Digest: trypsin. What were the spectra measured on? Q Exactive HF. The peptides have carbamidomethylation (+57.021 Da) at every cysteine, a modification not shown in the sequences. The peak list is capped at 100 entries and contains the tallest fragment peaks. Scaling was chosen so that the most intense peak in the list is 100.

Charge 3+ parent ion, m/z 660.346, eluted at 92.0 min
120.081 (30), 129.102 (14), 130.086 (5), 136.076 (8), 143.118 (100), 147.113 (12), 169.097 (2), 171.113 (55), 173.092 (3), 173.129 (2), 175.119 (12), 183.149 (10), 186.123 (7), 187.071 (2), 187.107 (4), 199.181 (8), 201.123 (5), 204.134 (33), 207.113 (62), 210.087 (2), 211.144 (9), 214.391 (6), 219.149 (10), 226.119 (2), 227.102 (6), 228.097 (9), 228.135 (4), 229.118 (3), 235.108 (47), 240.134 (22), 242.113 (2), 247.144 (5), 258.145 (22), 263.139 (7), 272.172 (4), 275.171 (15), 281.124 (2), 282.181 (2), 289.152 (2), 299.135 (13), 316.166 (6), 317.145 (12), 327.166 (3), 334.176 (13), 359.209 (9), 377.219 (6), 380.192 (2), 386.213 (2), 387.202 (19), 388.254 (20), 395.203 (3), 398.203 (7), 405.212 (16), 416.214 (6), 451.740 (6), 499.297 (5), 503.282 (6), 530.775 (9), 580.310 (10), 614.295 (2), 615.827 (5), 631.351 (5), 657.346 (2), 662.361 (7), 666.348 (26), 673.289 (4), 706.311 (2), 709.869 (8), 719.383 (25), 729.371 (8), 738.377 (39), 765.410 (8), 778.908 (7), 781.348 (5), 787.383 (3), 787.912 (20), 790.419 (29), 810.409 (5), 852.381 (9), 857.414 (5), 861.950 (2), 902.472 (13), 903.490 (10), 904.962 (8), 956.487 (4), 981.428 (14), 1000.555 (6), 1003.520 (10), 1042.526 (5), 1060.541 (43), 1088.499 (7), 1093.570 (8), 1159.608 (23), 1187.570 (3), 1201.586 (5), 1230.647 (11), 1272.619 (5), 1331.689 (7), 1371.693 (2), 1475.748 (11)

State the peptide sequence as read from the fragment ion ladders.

The precursor sits at m/z 660.346 with charge 3+, so the neutral mass is 1978.016 Da.

y ions read from the C-terminal end; the starting point is water plus a proton (19.018):
y1 147.113: +128.095 = K
y2 204.134: +57.021 = G
y3 275.171: +71.037 = A
y4 388.254: +113.083 = L/I
y5 503.282: +115.028 = D
y6 666.348: +163.066 = Y
y7 765.410: +99.062 = V
y8 902.472: +137.062 = H
y9 1003.520: +101.048 = T
y10 1060.541: +57.021 = G
y11 1159.608: +99.067 = V
y12 1230.647: +71.039 = A
y13 1331.689: +101.042 = T
y15 1475.748: +144.059 = a gap that may be G + S (this step gives no order)
Last y ion to whole peptide (MH+): 503.28 = a stretch that the mass alone does not identify

b series, N-terminal end first, starting from the mass of a proton (1.007):
b2 171.113: +170.106 = a gap that may be A + V, or G + L/I (this step gives no order)
b3 258.145: +87.032 = S
b4 405.212: +147.067 = F

Given the precursor mass, the b ion at 405.212 and the y ion at 1475.748 break bonds that are 99.07 apart: V

What the steps support is [gap 170.106]SFV[gap 144.059]TAVGTHVYDLAGK; they leave the rest open. Each L may be isoleucine.

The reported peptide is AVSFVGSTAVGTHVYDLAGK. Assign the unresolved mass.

- AV: calculated 170.106, observed 170.106
- GS: calculated 144.053, observed 144.059
Its calculated mass is 1978.016 Da, and the precursor gives 1978.016.

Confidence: firm, 99%
What each peak is: a2 143.12 | internal SF-CO 207.11 | b2 171.11 | internal SF 235.11 | y10 1060.54 | y15 2+ 738.38 | y2 204.13 | Imm-F 120.08 | y6 666.35 | y11 1159.61 | b3-H2O 240.13 | b3 258.15 | y16 2+ 787.91 | y4 388.25 | b4-H2O 387.20 | b4 405.21 | y3 275.17 | y1-H2O 129.10 | internal VSF 334.18 | y8 902.47 | y1 147.11 | internal GSTA 317.15 | y15 1475.75 | y12 1230.65 | y11 2+ 580.31 | internal FV-CO 219.15 | y9 1003.52 | y10 2+ 530.78 | Imm-Y 136.08 | y14 2+ 709.87 | y7 765.41 | y18 2+ 904.96 | y15-H2O 2+ 729.37 | internal VY 263.14 | y13 1331.69 | y2-H2O 186.12 | y16-H2O 2+ 778.91 | internal VSF-H2O 316.17 | a4 377.22 | y8 2+ 451.74 | y5 503.28 | internal FV 247.14 | y12 2+ 615.83 | y10-H2O 1042.53 | internal DL-CO 201.12 | y1-NH3 130.09 | internal AVG 228.14 | y2-NH3 187.11 | internal VGTH 395.20 | internal DL 229.12 | internal TA 173.09 | b16-H2O 2+ 787.38 | b14 2+ 657.35
Further peaks fit a co-eluting peptide: ADEAHSIGAEPLAGYLNPR, 3+, precursor 661.00. Ions: y1 175.12 | b2 187.07 | y2 272.17 | y3 386.21 | y4 499.30 | y5 662.36 | y6 719.38 | b8 781.35 | y7 790.42 | b9 852.38 | b10 981.43 | y9 1000.56